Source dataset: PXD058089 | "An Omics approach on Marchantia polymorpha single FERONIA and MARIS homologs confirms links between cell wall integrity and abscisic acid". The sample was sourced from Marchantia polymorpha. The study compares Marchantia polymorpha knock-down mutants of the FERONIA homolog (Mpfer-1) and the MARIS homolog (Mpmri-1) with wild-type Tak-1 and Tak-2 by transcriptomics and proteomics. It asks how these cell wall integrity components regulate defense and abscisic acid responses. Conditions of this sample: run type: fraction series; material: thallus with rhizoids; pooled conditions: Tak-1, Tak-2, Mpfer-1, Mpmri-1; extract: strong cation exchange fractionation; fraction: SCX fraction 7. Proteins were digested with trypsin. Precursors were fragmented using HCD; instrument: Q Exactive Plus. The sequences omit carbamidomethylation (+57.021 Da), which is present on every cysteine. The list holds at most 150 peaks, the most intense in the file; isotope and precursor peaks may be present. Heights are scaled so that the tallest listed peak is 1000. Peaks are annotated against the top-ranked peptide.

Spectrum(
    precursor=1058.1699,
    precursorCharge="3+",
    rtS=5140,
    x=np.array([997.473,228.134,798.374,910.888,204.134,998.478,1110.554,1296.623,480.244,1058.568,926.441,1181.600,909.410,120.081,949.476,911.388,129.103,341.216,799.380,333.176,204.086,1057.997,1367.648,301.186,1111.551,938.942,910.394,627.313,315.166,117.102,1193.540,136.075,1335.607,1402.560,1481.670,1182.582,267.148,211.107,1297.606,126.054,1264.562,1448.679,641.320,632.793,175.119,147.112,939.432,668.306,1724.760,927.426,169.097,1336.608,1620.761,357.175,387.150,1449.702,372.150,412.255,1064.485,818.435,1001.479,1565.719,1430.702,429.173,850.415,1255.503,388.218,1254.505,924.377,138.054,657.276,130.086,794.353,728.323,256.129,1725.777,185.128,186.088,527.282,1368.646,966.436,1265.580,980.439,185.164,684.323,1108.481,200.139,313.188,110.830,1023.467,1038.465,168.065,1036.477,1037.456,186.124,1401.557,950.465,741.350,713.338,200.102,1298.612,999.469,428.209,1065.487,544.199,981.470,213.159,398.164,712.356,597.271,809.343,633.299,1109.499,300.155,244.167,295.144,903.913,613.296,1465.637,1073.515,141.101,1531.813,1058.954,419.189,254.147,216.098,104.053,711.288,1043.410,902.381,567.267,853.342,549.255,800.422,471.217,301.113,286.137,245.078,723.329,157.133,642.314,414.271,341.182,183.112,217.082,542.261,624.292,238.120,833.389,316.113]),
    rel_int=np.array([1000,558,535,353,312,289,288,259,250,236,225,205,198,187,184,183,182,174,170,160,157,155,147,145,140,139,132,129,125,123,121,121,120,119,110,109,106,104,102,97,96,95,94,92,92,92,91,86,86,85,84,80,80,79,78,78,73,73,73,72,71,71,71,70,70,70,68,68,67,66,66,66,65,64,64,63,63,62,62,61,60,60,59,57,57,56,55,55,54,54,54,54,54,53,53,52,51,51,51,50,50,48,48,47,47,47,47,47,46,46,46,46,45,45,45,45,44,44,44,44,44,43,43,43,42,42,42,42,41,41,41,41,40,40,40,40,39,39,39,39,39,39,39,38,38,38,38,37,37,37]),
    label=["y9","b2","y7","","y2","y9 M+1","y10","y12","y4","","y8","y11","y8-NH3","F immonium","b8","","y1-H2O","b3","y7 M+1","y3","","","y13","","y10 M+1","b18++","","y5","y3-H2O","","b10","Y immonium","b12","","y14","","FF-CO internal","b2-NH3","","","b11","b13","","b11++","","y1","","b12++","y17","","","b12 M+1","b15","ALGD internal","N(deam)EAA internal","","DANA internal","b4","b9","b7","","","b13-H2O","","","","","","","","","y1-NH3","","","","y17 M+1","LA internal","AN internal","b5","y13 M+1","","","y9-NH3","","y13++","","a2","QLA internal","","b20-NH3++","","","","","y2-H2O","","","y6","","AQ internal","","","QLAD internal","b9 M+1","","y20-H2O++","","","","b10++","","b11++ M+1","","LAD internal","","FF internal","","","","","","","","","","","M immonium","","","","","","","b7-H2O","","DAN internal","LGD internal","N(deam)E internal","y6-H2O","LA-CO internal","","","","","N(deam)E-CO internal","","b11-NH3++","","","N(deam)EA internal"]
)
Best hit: VQLADKYMN(deam)EAALGDANADAIAQGNFFEGK
Confidence: 95%
Modifications: deamidation on N9
Mass error: +1.9 ppm
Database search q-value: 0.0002
Protein's organism: Marchantia polymorpha
Stretches of unproven order: V1-Q2, K6-Y7, G14-D15